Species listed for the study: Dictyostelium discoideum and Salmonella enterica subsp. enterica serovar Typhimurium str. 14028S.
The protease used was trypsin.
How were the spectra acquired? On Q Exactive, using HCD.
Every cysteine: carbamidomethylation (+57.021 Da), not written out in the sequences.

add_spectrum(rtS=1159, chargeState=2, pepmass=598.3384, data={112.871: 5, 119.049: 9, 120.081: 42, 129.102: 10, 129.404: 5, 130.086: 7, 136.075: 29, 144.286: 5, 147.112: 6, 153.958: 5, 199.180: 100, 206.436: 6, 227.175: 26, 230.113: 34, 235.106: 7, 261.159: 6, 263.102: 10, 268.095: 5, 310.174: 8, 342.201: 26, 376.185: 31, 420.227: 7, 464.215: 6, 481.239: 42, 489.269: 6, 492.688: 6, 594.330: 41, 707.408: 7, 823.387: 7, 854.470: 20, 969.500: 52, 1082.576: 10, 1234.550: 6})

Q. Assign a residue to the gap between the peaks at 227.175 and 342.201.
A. Here the gap is 115.026, a match for aspartate (D) with its residue mass of 115.027.

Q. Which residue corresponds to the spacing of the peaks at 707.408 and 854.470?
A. The match is phenylalanine (F): gap 147.062, residue mass 147.068.

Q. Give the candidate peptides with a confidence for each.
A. ILDFILGNYK [secure]

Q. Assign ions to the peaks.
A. y1 +K = 147.112, y2 +Y = 310.174, y4 +GN = 481.239, y6 +IL = 707.408, y7 +F = 854.470, y8 +D = 969.500, y9 +L = 1082.576, b2 +IL = 227.175, b3 +D = 342.201, b4 +F = 489.269, y1-H2O = 129.102, y1-NH3 = 130.086, y4-NH3 = 464.215, a2 = 199.180, internal DF-CO = 235.106, internal FI = 261.159, internal DF = 263.102, internal LDF = 376.185, imm. F = 120.081, imm. Y = 136.075